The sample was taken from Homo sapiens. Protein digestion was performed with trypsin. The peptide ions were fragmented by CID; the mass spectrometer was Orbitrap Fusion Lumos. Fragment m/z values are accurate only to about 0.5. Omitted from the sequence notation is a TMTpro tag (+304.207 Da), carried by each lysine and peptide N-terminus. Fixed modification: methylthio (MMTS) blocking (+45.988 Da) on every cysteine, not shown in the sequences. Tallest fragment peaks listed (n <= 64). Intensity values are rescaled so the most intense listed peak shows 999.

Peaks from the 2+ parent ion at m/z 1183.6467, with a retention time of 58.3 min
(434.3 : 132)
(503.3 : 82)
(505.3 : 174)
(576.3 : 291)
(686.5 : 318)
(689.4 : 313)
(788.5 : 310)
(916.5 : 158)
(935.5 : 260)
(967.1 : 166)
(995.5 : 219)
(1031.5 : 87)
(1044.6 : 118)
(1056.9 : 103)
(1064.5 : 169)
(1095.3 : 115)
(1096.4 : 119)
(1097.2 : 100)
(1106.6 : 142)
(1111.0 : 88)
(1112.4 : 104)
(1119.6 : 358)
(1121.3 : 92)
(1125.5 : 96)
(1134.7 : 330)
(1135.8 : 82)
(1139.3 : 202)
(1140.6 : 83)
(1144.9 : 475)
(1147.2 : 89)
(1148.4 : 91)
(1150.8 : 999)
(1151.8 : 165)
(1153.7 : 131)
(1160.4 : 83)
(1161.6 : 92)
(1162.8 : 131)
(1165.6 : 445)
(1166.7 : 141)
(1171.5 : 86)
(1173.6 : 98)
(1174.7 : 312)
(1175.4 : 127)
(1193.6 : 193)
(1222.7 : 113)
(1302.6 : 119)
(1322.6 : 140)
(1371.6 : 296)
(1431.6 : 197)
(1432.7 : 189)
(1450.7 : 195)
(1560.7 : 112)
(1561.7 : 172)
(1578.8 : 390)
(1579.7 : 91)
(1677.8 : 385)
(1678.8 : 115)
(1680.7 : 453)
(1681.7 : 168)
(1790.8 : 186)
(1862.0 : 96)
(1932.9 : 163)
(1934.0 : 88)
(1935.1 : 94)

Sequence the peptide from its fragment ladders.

Precursor m/z 1183.6467, charge 2+, neutral mass 2365.279 Da.

We read the y series from the C-terminus, starting from water plus a proton (19.018):
y ion 503.3: +484.3 = a gap, not read here
y ion 935.5: +432.2 = K(+304.21)
y ion 1064.5: +129.0 = E
y ion 1193.6: +129.1 = E
y ion 1322.6: +129.0 = E
y ion 1450.7: +128.1 = Q
y ion 1578.8: +128.1 = Q
y ion 1677.8: +99.0 = V
y ion 1790.8: +113.0 = L/I
y ion 1862.0: +71.2 = A
y ion 1932.9: +70.9 = A
From: last y ion; to: whole peptide (MH+); difference: 433.4 = E with the terminal +304.21

b fragments, read from the N-terminus, starting with one proton (1.007):
b1 434.3: +433.3 = E with the terminal +304.21
b2 505.3: +71.0 = A
b3 576.3: +71.0 = A
b4 689.4: +113.1 = L/I
b5 788.5: +99.1 = V
b6 916.5: +128.0 = Q
b7 1044.6: +128.1 = Q
b8 1173.6: +129.0 = E
b9 1302.6: +129.0 = E
b10 1431.6: +129.0 = E

Reading, N- to C-terminus: EAALVQQEEEK<gap 484.3> (unresolved stretches are given as masses). Read L as L or I.

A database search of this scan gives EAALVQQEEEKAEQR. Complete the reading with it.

Gap 484.3 -> AEQR (484.239)
The peptide's calculated mass is 2365.273 Da.

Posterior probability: 99%
Matched peaks: b1 = 434.3, y4 = 503.3, b2 = 505.3, b3 = 576.3, b4 = 689.4, b5 = 788.5, b6 = 916.5, y5 = 935.5, y14++ = 967.1, b7 = 1044.6, y6 = 1064.5, b8 = 1173.6, precursor-H2O++ = 1174.7, y7 = 1193.6, b9 = 1302.6, y8 = 1322.6, b10 = 1431.6, y9 = 1450.7, y10-H2O = 1560.7, y10-NH3 = 1561.7, y10 = 1578.8, y10 13C = 1579.7, y11 = 1677.8, y11 13C = 1678.8, y12 = 1790.8, y13 = 1862.0, y14 = 1932.9, y14 13C = 1934.0